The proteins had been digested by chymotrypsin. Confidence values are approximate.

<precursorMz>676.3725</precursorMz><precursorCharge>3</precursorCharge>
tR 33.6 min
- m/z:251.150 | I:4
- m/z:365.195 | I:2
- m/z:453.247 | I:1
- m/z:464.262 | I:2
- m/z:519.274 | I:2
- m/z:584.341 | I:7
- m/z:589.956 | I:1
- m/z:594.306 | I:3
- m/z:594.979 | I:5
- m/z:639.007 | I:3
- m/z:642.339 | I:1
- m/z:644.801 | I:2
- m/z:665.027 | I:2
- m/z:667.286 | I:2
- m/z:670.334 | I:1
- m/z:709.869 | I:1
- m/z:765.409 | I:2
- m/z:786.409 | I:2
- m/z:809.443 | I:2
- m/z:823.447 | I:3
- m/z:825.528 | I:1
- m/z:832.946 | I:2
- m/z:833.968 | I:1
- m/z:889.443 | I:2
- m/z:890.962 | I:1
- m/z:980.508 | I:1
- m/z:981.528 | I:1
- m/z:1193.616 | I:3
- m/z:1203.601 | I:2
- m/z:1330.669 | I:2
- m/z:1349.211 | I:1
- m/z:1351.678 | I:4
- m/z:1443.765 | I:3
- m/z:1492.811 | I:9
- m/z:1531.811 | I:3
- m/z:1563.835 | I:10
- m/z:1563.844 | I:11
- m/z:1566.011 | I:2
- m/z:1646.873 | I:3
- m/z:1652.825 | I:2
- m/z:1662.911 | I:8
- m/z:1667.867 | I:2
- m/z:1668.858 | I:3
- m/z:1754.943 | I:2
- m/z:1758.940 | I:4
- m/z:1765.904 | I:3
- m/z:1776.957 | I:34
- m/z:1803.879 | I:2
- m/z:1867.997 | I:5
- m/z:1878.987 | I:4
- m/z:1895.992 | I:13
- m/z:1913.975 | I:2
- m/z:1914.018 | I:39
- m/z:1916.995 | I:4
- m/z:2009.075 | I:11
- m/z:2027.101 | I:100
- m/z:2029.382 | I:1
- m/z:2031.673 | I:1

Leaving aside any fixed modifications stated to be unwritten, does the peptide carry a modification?
No reportable modification.

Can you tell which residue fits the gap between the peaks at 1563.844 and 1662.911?
The step is 99.067; valine (V) has residue mass 99.068 and matches it.

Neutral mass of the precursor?
From (m/z − 1.00728) × 3 we get 2026.096 Da.

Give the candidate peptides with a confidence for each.
  IHNVAGVCHRDLKPQNLL	0.99

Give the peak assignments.
251.150 -> b2 | 365.195 -> b3 | 453.247 -> internal-PQNL | 464.262 -> b4 | 584.341 -> y5 | 823.447 -> y15-17^2+ | 825.528 -> y7 | 1443.765 -> b13 | 1492.811 -> y13 | 1563.844 -> y14 | 1662.911 -> y15 | 1758.940 -> y16-18 | 1765.904 -> b16-17 | 1776.957 -> y16 | 1878.987 -> b17-17 | 1895.992 -> b17 | 1914.018 -> y17 | 2027.101 -> prec